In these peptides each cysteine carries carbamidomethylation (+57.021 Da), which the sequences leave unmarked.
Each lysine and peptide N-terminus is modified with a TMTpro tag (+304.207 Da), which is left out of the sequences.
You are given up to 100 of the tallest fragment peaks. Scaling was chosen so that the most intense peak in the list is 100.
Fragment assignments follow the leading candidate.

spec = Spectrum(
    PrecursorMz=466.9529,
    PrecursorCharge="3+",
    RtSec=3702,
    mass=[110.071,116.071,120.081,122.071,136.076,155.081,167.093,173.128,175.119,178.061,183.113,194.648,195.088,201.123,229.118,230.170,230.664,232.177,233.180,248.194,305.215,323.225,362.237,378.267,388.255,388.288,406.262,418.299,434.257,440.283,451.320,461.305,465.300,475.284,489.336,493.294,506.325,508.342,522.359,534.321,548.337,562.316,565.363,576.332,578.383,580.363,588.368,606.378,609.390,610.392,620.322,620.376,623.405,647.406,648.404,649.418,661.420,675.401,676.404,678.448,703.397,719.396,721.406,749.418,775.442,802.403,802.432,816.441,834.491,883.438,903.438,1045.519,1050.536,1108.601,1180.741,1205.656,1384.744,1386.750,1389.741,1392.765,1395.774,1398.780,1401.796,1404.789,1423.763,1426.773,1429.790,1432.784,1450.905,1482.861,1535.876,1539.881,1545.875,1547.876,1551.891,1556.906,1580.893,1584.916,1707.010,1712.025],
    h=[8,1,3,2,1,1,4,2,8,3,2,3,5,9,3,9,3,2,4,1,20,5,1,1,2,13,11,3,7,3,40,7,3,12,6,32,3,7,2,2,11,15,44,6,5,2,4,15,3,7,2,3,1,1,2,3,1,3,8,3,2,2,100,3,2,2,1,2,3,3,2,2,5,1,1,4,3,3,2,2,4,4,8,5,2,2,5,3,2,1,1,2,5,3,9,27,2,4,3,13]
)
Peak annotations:
451.32  y1 +K
565.36  y2 +N
678.45  y3 +I
406.26  b1 +T
493.29  b2 +S
606.38  b3 +L
721.41  b4 +D
834.49  b5 +I
548.34  y2-NH3
661.42  y3-NH3
475.28  b2-H2O
588.37  b3-H2O
703.40  b4-H2O
378.27  a1
465.30  a2
578.38  a3
173.13  int(SL-CO)
183.11  int(SL-H2O)
201.12  int(SL)
229.12  int(LD)
305.22  whole tag
Sequences that fit:
1) TSLDINK (prob. 98%)
PTMs: only the fixed ones; Chemical formula: C49[13C]14H109N11[15N]4O19; Calculated monoisotopic mass: 1397.8375 Da; Mass error: -0.5 ppm; Backbone bonds with an ion: 6 of 6; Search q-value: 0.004; Observed mass: 1397.837 Da; Stretches of unproven order: none

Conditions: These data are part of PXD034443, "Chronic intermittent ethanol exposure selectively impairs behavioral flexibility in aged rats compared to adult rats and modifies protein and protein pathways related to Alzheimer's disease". The origin of the sample is Rattus norvegicus. Sample details: material: hippocampus; time: young adult (8 weeks old at start); tmt mix: ethanol gavage and water gavage rats; fraction: 5. Digested with trypsin. The mass spectrometer used for acquisition was Q Exactive HF.